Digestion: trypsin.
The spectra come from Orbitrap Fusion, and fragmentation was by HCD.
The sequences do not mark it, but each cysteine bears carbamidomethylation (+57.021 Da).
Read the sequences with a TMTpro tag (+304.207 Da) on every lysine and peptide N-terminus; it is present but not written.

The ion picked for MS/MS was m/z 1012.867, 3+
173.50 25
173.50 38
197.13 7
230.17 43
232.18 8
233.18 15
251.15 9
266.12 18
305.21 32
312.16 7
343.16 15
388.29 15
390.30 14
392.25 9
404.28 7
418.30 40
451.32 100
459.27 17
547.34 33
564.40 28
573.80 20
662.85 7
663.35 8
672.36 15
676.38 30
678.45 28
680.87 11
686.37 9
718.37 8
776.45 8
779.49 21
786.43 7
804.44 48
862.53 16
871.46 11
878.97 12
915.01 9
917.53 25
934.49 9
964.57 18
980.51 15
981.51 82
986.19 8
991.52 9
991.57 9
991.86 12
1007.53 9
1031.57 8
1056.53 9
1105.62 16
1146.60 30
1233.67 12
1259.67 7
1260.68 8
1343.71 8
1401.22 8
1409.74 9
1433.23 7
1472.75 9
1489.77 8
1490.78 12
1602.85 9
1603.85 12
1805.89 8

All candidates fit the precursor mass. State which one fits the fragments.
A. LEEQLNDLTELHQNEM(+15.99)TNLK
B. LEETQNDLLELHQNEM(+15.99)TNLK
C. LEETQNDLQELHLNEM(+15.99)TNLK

Chosen: A (LEEQLNDLTELHQNEM(+15.99)TNLK). b and y ions with a match: 16 for A, 11 for B and 9 for C.

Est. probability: 99%
Explained peaks: 451.32 (y1); 564.40 (y2); 678.45 (y3); 779.49 (y4); 418.30 (b1); 547.34 (b2); 676.38 (b3); 804.44 (b4); 917.53 (b5); 1031.57 (b6); 1146.60 (b7); 1259.67 (b8); 1489.77 (b10); 1602.85 (b11); 934.49 (b13^2); 991.52 (b14^2); 862.53 (y5-CH4SO); 991.57 (y6-CH4SO); 1105.62 (y7-CH4SO); 1233.67 (y8-CH4SO); 786.43 (b4-H2O); 1343.71 (b9-NH3); 1472.75 (b10-NH3); 390.30 (a1); 776.45 (a4); 251.15 (int(LH)); 266.12 (int(HQ)); 343.16 (int(LND)); 305.21 (intact tag); 1260.68 (b8+i); 1490.78 (b10+i); 1603.85 (b11+i)